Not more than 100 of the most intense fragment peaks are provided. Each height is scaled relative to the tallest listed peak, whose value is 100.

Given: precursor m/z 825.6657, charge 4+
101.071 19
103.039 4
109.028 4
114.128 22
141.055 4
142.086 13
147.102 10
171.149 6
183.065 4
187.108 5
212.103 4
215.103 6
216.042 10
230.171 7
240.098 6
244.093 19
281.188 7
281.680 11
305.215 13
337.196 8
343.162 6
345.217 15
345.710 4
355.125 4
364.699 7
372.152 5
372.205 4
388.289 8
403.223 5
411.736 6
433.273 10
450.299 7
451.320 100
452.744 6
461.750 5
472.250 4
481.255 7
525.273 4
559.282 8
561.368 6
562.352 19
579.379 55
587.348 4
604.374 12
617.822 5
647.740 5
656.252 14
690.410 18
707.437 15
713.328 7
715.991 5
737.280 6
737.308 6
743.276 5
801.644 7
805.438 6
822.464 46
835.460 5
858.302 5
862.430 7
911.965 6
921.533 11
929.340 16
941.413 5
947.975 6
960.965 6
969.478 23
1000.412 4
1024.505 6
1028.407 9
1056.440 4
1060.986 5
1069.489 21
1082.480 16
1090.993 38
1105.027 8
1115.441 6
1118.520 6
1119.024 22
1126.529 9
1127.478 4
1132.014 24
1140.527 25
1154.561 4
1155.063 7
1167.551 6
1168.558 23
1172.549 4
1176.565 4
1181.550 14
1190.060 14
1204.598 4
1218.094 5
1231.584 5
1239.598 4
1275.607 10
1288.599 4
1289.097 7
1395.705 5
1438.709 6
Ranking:
#1 [TMTpro]-C[Carbamidomethyl]DK[TMTpro]NS[Phospho]S[Phospho]DK[TMTpro]EIDLDQQK[TMTpro] 0.90
Modified residues: a TMTpro tag on the N-terminus, carbamidomethylation on C1, a TMTpro tag on K3, phosphorylation on S5, phosphorylation on S6, a TMTpro tag on K8 and a TMTpro tag on K16 | Elemental formula: C108[13C]28H229N27[15N]8O51P2S | Precursor mass error: +1.1 ppm | Share of listed intensity explained: 33% | Bond coverage: 4 of 15 | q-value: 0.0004 | Taxon: Homo sapiens | Order not fixed by the main ion series: C1-L12
Annotation: y1 at 451.320 | y2 at 579.379 | y4 at 822.464 | y2-NH3 at 562.352 | imm. Q at 101.071 | y3-NH3 at 690.410 | y3 at 707.437 | whole tag at 305.215 | y2-NH3^2+ at 281.680 | b5-H2O at 1275.607 | b13-NH3^2+ iso1 at 1289.097 | y2-H2O at 561.368 | y4-NH3 at 805.438 | y4^2+ at 411.736 | y4-NH3^2+ at 403.223 | internal DQQ at 372.152 | b12^2+ at 1239.598 | y3-NH3^2+ at 345.710 | b13-NH3^2+ at 1288.599

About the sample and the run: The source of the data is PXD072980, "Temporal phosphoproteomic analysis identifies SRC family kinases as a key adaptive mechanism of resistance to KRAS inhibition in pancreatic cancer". Sample species: Homo sapiens. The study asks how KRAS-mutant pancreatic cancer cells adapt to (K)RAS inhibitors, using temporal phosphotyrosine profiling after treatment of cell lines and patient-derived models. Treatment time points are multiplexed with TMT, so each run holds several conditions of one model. Experimental condition: strain: Panc 04.03; material: pancreatic cancer cells. enzyme=trypsin. Run on Orbitrap Exploris 480, fragmented with HCD.